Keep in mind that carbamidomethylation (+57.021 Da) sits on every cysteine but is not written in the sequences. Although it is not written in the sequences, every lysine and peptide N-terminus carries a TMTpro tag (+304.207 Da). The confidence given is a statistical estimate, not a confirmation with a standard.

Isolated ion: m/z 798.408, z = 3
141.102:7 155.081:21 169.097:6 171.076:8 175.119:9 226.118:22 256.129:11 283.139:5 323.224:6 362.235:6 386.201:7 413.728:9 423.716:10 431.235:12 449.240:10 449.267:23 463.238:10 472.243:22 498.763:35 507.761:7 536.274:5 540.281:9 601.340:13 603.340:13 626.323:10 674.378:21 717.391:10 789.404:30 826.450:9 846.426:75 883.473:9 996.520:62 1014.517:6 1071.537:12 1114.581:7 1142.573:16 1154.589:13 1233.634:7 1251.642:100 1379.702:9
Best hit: GSPGADGPAGAPGTP[Oxidation]GPQGIAGQR (prob. 90%)
Calculated monoisotopic mass: 2392.2056 Da
Protein match: Collagen alpha-1(I) chain (COL1A1, P02452)
Protein positions: 935-958
Observed mass: 2392.202 Da
Residues whose order the peaks leave open: P3-G4, P8-A9, G13-T14, P17-Q18, G19-I20, A21-Q23
Annotation:
internal-PA-28: 141.102
internal-PG: 155.081
internal-PA: 169.097
internal-P[Oxidation]G: 171.076
y1: 175.119
internal-PQ: 226.118
internal-PGT: 256.129
internal-GPQ: 283.139
b1: 362.235
y8(2+): 413.728
y4: 431.235
b2: 449.267
y10(2+): 498.763
y11-18(2+): 540.281
y6: 601.340
b4: 603.340
y13(2+): 626.323
b5: 674.378
b6: 789.404
y8: 826.450
b7: 846.426
y9: 883.473
y10: 996.520
b9: 1014.517
b10: 1071.537
a11: 1114.581
b11: 1142.573
y12: 1154.589
y13-18: 1233.634
y13: 1251.642
y15: 1379.702

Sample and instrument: Species sampled: Homo sapiens. Peptides were generated by digestion with trypsin. Acquisition: HCD on Orbitrap Exploris 480.